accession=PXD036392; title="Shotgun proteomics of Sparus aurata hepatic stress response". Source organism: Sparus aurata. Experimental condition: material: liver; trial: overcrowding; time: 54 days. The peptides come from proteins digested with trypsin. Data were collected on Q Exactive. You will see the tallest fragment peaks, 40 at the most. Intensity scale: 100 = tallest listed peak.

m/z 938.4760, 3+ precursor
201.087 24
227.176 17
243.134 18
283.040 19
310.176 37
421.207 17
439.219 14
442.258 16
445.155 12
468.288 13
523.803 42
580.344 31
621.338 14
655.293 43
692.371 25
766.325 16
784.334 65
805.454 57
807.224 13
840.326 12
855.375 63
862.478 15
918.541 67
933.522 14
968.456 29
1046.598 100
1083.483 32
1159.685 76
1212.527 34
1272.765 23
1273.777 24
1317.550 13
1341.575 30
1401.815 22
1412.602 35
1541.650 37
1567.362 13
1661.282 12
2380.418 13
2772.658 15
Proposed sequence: LAIAHADLLQLLEAEEDLAESEEYK (near certain)
Modifications: none
Elemental formula: C124H197N29O45
Mass error: +1.5 ppm
Backbone bonds with an ion: 16 of 24
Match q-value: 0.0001
Source protein: Tubulin-specific chaperone A (TBCA, A0A671V0R4)
Neutral mass: 2812.406 Da
Peak labels: internal EA = 201.087; internal LL = 227.176; internal LE = 243.134; y2 = 310.176; y3-H2O = 421.207; y3 = 439.219; internal AEED = 445.155; b10^2 = 523.803; b11^2 = 580.344; y5 = 655.293; b7 = 692.371; y6-H2O = 766.325; y6 = 784.334; b8 = 805.454; y7 = 855.375; b9 = 918.541; y8 = 968.456; b10 = 1046.598; y9 = 1083.483; b11 = 1159.685; y10 = 1212.527; b12 = 1272.765; b12 iso1 = 1273.777; y11 = 1341.575; b13 = 1401.815; y12 = 1412.602; y13 = 1541.650